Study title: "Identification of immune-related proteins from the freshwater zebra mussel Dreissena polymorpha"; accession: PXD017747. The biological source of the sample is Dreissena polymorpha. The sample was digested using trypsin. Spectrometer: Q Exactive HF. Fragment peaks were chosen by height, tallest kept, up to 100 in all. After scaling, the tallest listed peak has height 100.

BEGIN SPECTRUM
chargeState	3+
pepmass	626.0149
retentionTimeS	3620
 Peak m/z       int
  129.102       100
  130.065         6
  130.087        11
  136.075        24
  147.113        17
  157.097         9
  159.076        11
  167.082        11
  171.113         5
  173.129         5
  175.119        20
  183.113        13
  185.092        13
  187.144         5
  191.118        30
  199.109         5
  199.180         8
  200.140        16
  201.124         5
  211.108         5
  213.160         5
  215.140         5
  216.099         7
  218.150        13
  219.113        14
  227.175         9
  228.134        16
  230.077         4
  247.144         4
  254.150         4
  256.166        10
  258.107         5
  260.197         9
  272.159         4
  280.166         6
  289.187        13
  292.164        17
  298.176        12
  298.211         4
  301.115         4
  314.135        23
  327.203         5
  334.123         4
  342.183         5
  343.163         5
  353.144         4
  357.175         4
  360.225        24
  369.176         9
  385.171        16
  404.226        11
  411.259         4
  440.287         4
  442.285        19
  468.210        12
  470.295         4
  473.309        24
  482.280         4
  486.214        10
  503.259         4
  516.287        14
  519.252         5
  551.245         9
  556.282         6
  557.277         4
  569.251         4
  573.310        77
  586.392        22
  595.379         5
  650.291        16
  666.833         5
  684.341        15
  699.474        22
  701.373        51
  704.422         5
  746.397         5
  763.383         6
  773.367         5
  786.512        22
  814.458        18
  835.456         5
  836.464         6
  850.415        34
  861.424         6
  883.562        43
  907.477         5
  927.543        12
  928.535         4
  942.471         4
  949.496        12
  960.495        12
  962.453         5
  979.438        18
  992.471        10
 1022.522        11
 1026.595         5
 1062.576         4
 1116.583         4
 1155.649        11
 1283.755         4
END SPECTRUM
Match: FASSTVKEVLLQGGGNIR - 99%
Chemical formula: C82H138N24O26
Bonds covered: 10 of 17
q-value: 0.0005
Protein: NTR domain-containing protein (DPMN_186243, A0A9D4I807)
Location: 184-201
Residues the ladder does not order: F1-A2, S3-V6, G14-I17
Peak labels:
y1	175.119
a2	191.118
b2	219.113
int. KEVL	470.295
y5	516.287
y6-NH3	556.282
y6	573.310
y7-NH3	684.341
y7	701.373
y8	814.458
b8	850.415
y9	927.543
b9	949.496
y10	1026.595
b10	1062.576
y11	1155.649
y12	1283.755
Probably mixed in: YKPTDATTNPSLILAAAK (3+), giving y1 147.113, y2 218.150, y3 289.187, b2 292.164, y4 360.225, y5 473.309, y6 586.392, y7 699.474, y8 786.512, y9 883.562, b9 992.471